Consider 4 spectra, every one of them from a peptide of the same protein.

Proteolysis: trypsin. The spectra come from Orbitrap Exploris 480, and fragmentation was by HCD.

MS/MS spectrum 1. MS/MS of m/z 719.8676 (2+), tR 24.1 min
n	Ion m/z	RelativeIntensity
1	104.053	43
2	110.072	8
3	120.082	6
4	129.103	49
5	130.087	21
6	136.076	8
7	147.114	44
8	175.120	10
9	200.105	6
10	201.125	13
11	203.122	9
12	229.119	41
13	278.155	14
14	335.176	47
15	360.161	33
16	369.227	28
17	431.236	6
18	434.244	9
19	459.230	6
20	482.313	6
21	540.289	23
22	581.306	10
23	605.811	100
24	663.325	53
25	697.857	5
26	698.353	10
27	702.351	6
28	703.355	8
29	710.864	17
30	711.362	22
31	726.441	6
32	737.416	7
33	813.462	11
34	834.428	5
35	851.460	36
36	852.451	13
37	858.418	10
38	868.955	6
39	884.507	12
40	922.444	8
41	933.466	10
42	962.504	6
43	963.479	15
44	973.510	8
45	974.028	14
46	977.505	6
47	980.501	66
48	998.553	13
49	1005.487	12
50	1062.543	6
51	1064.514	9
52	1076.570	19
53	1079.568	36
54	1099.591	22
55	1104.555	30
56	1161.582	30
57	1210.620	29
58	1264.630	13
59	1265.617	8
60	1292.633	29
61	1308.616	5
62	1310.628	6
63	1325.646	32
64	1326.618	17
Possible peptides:
#1 IDMVENRFVGMK	0.99
Assigned peaks: 104.05 (immonium M); 120.08 (immonium F); 129.10 (y1-H2O); 130.09 (y1-NH3); 147.11 (y1); 201.13 (a2); 229.12 (b2); 278.16 (y2); 335.18 (y3); 360.16 (b3); 431.24 (a4); 434.24 (y4); 459.23 (b4); 540.29 (y9²⁺); 605.81 (y10²⁺); 663.33 (y11²⁺); 710.86 (p-H2O²⁺); 711.36 (p-H2O²⁺ 13C); 737.42 (y6); 834.43 (y7-NH3); 851.46 (y7); 858.42 (b7); 963.48 (y8-NH3); 980.50 (y8); 1005.49 (b8); 1062.54 (y9-NH3); 1079.57 (y9); 1104.56 (b9); 1161.58 (b10); 1210.62 (y10); 1308.62 (y11-NH3); 1325.65 (y11)
Probably mixed in: NPQTNASIMLPPR (2+, m/z 719.88): 175.12 (y1); 369.23 (y3); 482.31 (y4); 726.44 (y6); 884.51 (y8); 998.55 (y9)

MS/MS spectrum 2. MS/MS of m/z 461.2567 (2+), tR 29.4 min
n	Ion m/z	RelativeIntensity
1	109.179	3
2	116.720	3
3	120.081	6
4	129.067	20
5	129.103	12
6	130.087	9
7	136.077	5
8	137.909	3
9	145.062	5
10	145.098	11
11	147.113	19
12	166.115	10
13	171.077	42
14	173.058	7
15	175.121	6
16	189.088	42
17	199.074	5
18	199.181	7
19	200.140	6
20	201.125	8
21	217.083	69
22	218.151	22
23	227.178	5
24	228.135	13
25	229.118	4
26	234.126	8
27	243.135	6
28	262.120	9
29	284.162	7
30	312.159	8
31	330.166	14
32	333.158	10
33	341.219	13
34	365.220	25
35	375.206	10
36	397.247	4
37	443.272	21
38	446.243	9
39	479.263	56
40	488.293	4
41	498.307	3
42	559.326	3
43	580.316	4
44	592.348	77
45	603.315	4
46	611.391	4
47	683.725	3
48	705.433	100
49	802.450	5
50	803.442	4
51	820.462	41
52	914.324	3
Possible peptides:
#1 TDLLNFAK	0.99
Assigned peaks: 120.08 (immonium F); 129.10 (y1-H2O); 130.09 (y1-NH3); 147.11 (y1); 189.09 (a2); 199.07 (b2-H2O); 199.18 (internal LL-CO); 200.14 (y2-H2O); 201.13 (y2-NH3); 217.08 (b2); 218.15 (y2); 227.18 (internal LL); 228.14 (internal LN); 229.12 (internal DL); 234.13 (internal NF-CO); 262.12 (internal NF); 312.16 (b3-H2O); 330.17 (b3); 333.16 (internal NFA); 341.22 (internal LLN); 365.22 (y3); 375.21 (internal LNF); 446.24 (internal LNFA); 479.26 (y4); 488.29 (internal LLNF); 592.35 (y5); 705.43 (y6); 802.45 (y7-H2O); 803.44 (y7-NH3); 820.46 (y7)

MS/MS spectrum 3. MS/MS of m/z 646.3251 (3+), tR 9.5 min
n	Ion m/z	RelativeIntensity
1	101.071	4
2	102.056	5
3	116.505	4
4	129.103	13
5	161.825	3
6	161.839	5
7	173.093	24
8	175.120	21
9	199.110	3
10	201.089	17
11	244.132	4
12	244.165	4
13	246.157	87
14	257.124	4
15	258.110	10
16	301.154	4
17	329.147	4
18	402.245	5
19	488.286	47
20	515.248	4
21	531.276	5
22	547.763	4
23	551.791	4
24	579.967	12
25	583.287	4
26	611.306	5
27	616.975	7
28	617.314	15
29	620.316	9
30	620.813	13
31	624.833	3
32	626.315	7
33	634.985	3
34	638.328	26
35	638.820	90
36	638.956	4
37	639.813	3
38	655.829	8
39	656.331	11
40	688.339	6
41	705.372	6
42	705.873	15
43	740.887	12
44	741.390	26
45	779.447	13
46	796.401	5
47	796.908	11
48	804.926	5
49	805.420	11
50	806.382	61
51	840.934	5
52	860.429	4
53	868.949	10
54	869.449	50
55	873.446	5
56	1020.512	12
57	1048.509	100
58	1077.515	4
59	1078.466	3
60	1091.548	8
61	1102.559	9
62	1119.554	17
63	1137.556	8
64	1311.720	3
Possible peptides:
#1 AEGAQAVAHGATGKGNDQVR	0.99
Assigned peaks: 101.07 (immonium Q); 102.06 (immonium E); 173.09 (a2); 175.12 (y1); 201.09 (b2); 258.11 (b3); 301.15 (a4); 329.15 (b4); 402.25 (y3); 551.79 (y11²⁺); 611.31 (y12-H2O²⁺); 620.32 (y12²⁺); 620.81 (y12²⁺ 13C); 655.83 (y13²⁺); 656.33 (y13²⁺ 13C); 688.34 (y6); 705.37 (y14²⁺); 740.89 (y15²⁺); 796.40 (y16-NH3²⁺); 804.93 (y16²⁺); 860.43 (y18-NH3²⁺); 868.95 (y18²⁺); 873.45 (y8); 1102.56 (y11)

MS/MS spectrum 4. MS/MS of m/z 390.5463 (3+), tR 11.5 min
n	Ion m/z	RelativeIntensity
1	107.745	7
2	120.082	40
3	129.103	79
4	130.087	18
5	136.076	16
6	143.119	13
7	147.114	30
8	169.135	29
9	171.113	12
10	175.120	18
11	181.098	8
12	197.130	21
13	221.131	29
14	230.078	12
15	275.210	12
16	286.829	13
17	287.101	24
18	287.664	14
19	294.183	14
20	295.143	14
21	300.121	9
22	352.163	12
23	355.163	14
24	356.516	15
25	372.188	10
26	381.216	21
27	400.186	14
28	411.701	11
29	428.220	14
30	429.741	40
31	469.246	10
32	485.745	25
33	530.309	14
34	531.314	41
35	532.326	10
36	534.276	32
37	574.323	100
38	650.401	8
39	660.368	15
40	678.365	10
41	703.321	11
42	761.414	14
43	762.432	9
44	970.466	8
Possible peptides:
#1 DNGIPVPSDKK	0.99
Assigned peaks: 129.10 (y1-H2O); 130.09 (y1-NH3); 147.11 (y1); 230.08 (b2); 275.21 (y2); 287.10 (b3); 287.66 (y5²⁺); 294.18 (internal PVP); 300.12 (internal PSD); 372.19 (a4); 381.22 (internal PVPS); 400.19 (b4); 428.22 (internal PSDK); 574.32 (y5)

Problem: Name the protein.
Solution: Argininosuccinate synthase (argG, A0A4P6HL81, Solidesulfovibrio carbinolicus).

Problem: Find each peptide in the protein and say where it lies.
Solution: AEGAQAVAHGATGKGNDQVR (109-128), TDLLNFAK (155-162), DNGIPVPSDKK (163-173), IDMVENRFVGMK (259-270).

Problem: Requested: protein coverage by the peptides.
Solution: Sequence coverage is 13% (51 of 397 residues).